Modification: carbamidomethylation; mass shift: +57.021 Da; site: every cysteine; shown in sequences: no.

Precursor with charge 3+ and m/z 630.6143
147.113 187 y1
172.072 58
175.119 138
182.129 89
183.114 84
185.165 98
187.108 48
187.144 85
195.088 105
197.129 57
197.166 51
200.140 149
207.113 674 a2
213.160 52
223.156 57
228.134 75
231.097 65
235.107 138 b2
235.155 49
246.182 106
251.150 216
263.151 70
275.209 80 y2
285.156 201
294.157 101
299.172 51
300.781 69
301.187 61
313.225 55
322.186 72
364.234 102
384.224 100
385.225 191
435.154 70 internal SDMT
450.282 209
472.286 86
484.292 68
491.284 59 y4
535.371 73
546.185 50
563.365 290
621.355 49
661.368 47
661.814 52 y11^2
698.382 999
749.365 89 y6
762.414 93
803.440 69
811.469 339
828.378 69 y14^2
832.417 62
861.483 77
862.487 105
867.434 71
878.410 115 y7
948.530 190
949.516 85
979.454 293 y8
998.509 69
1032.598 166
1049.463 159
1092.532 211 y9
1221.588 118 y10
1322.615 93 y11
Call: AYSDMTELTEEESEKK (prob. 99%)
Matched intensity: 27%
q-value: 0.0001
Protein match: Regulator of microtubule dynamics protein 3 (Rmdn3, Q66H15)
Protein's organism: Rattus norvegicus
Order not shown by the fragments: A1-Y2, S3-M5, S13-E14
Probable second peptide in the scan: KALHIPESLPR (2+), giving 175.119 y1, 200.140 b2, 313.225 b3, 450.282 b4, 472.286 y4, 563.365 b5, 698.382 y6, 811.469 y7, 948.530 y8

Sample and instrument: The sample was prepared from Rattus norvegicus. Sample conditions: strain: Sprague-Dawley; material: liver; treatment: disulfiram; dose: 100 mg/kg body weight; medium: standard diet; time: 12 weeks. Protein digestion was performed with trypsin. Note that the data were acquired on Q Exactive with HCD fragmentation.